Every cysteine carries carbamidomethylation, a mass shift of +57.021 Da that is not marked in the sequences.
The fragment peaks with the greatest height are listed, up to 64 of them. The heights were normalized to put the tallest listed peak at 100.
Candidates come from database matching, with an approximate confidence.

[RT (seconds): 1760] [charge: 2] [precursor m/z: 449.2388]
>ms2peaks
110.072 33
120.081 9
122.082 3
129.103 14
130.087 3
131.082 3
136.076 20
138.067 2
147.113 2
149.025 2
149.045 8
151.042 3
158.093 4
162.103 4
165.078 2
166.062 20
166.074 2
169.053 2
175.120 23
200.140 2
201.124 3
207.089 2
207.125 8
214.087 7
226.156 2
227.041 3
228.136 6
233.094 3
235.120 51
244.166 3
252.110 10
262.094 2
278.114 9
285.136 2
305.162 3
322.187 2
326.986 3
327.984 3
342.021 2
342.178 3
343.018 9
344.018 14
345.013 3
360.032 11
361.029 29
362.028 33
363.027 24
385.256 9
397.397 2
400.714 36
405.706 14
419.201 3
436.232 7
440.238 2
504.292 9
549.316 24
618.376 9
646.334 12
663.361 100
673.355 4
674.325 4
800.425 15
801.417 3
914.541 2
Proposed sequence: PHNINFR (prob. 0.99)
Molecular formula: C40H60N14O10
Calculated mass: 896.4617 Da
Precursor error: +1.5 ppm
Intensity explained: 53%
Source protein: Cleavage and polyadenylation specificity factor subunit 1 (CPSF1, Q10570)
Location: 896-902
Protein's organism: Homo sapiens
Observed mass: 896.463 Da
Order not fixed by the main ion series: none
Ions assigned: imm(H) (110.072), imm(F) (120.081), y1-17 (158.093), y1 (175.120), int NI-28 (200.140), a2 (207.125), int NI (228.136), b2 (235.120), int HN (252.110), y2-17 (305.162), y2 (322.187), int NIN (342.178), y6^2 (400.714), y3 (436.232), precursor-18^2 (440.238), y4 (549.316), y5-17 (646.334), y5 (663.361), y6 (800.425)

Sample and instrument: Sample origin: Homo sapiens. Ions fragmented via HCD.